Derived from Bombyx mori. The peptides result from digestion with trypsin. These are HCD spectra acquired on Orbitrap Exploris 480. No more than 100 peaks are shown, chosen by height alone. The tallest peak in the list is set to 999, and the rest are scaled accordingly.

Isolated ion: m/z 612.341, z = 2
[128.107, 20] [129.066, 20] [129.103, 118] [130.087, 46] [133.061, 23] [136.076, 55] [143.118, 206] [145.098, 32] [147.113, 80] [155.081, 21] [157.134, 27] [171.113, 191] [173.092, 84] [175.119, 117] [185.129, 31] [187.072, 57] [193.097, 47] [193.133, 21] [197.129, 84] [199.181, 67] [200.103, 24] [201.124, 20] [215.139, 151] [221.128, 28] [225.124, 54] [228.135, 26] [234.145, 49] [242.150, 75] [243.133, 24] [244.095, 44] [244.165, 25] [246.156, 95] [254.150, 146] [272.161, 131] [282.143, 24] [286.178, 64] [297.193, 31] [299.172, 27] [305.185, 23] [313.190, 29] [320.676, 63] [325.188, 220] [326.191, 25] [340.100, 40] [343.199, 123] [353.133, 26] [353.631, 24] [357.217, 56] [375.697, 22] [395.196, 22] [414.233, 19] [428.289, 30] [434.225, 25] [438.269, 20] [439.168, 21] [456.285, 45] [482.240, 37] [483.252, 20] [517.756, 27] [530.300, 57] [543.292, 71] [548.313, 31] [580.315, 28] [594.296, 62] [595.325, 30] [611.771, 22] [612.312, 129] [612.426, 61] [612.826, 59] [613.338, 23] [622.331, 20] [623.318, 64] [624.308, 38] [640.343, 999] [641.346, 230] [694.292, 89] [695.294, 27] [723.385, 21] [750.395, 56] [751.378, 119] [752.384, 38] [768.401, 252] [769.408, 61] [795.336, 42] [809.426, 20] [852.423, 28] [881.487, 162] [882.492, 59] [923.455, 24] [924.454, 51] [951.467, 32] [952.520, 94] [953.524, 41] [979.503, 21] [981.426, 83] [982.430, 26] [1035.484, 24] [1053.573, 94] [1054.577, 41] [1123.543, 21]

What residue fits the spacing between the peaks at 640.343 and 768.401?
The residue mass of glutamine (Q) is 128.059, which matches the gap of 128.058.

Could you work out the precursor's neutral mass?
1222.667 Da, calculated as (m/z − 1.00728) × 2.

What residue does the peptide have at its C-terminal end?
Arginine, symbol R.

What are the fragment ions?
y1 (175.119), y2 (246.156), y5 (543.292), y6 (640.343), y6²⁺ (320.676), y7 (768.401), y8 (881.487), y9 (952.520), y10 (1053.573), b2 (171.113), b3 (272.161), b4 (343.199), b5 (456.285), y6-H2O (622.331), y6-NH3 (623.318), y7-H2O (750.395), y7-NH3 (751.378), y7-H2O²⁺ (375.697), b3-H2O (254.150), b4-H2O (325.188), b5-H2O (438.269), a2 (143.118), a3 (244.165), a5 (428.289), int TA-CO (145.098), int TA-H2O (155.081), int AL-CO (157.134), int TA (173.092), int AL (185.129), int VT (201.124), int LQ (242.150), int TAL (286.178), int ALQ (313.190), int PPAE (395.196), int TALQ (414.233), b4-H2O isotope (326.191), y6 isotope (641.346), y7-NH3 isotope (752.384), y7 isotope (769.408), y8 isotope (882.492), y9 isotope (953.524), y10 isotope (1054.577)

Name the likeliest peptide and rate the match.
AVTALQPPAEAR
Estimated confidence: secure, 99%

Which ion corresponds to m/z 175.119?
m/z 175.119 is y1: the last residue (R), charge 1+.

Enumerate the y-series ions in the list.
y1, y2, y5, y6, y7, y8, y9 and y10.

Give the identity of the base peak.
That peak, m/z 640.343, is y6: the last 6 residues (PPAEAR), charge 1+.

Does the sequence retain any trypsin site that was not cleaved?
No missed sites.